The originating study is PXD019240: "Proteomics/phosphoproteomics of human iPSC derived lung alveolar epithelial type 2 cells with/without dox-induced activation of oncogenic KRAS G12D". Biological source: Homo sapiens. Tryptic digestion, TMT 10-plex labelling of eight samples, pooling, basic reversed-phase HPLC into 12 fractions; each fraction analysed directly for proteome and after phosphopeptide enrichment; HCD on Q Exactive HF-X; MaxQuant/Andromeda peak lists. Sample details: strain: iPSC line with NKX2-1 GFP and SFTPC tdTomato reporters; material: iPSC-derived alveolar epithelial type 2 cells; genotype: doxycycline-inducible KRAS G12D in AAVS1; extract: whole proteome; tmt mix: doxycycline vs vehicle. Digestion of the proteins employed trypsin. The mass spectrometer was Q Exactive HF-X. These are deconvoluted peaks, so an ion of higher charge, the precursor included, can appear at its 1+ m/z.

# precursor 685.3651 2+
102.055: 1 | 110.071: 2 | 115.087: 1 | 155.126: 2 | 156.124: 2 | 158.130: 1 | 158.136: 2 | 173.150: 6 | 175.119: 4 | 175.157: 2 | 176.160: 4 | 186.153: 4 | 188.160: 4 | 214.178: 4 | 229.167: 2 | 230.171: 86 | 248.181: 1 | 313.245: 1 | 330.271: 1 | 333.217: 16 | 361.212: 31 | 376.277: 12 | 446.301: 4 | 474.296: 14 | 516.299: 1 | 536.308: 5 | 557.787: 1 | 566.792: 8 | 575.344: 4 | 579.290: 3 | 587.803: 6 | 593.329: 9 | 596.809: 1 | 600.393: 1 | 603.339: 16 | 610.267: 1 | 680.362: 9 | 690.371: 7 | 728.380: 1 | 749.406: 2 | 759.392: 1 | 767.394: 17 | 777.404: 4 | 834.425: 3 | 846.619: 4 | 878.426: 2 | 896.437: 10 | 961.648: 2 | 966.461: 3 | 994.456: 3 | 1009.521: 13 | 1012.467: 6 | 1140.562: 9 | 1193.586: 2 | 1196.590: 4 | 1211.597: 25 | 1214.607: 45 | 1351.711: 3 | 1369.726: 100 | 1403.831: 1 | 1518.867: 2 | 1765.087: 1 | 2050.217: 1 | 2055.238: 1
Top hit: [TMT6plex]-MLESSGC[Carbamidomethyl]K[TMT6plex]
Conf.: high, 99%
Formula: C51[13C]8H102N12[15N]2O18S2
Monoisotopic mass: 1368.7147 Da
Mass error: +0.7 ppm
Share of listed intensity explained: 68%
Cleavages seen: 7 of 7
Neutral mass: 1368.716 Da
Fragment assignments:
mz,ion
376.277,y_1
536.308,y_2
593.329,y_3
680.362,y_4
767.394,y_5
896.437,y_6
1009.521,y_7
361.212,b_1
474.296,b_2
603.339,b_3
690.371,b_4
777.404,b_5
834.425,b_6
994.456,b_7
878.426,y_6-H2O
759.392,b_5-H2O
333.217,a_1
446.301,a_2
575.344,a_3
749.406,a_5
966.461,a_7
1369.726,parent
102.055,imm E
230.171,intact tag